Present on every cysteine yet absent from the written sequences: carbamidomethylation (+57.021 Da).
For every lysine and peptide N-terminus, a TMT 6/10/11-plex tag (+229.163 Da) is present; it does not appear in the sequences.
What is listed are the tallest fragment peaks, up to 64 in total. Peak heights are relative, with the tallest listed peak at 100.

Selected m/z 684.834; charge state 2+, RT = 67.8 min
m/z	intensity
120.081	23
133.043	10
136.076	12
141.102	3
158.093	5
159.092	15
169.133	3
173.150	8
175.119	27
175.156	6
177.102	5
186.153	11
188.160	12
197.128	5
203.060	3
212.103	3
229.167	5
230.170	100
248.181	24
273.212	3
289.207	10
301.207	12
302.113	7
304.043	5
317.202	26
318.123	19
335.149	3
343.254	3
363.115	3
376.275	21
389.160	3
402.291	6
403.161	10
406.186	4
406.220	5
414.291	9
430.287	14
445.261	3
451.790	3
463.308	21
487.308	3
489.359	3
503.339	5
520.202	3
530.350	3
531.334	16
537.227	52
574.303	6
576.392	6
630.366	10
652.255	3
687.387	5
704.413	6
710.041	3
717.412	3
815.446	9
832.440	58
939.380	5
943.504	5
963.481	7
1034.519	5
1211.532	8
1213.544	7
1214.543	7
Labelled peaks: [(133.043, "immonium C(cam)"), (158.093, "y1-NH3"), (159.092, "immonium W"), (175.119, "y1"), (230.170, "tag ion"), (289.207, "a1"), (302.113, "internal-WD"), (317.202, "b1"), (318.123, "y2-NH3"), (335.149, "y2"), (363.115, "internal-MAC"), (389.160, "y3-NH3"), (402.291, "a2"), (403.161, "internal-TWD"), (406.186, "y3"), (430.287, "b2"), (503.339, "a3"), (520.202, "y4-NH3"), (531.334, "b3"), (537.227, "y4"), (652.255, "y5"), (717.412, "b4"), (832.440, "b5"), (939.380, "y7"), (963.481, "b6"), (1034.519, "b7")]
Top hit: SLTWDMACR
Certainty: near certain
Modifications: only the fixed ones; Theoretical neutral mass: 1367.6529 Da; Matched intensity: 60%; Backbone bonds with an ion: 8 of 8; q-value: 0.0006; From protein: Elongation factor Tu, mitochondrial (Tufm, Q8BFR5); Protein positions: 380-388; Neutral mass: 1367.653 Da

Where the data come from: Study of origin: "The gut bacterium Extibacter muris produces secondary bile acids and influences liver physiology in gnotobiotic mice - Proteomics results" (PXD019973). The sample material stems from Mus musculus. Conditions of this sample: material: liver. Digestion enzyme: trypsin. What were the spectra measured on? Q Exactive HF.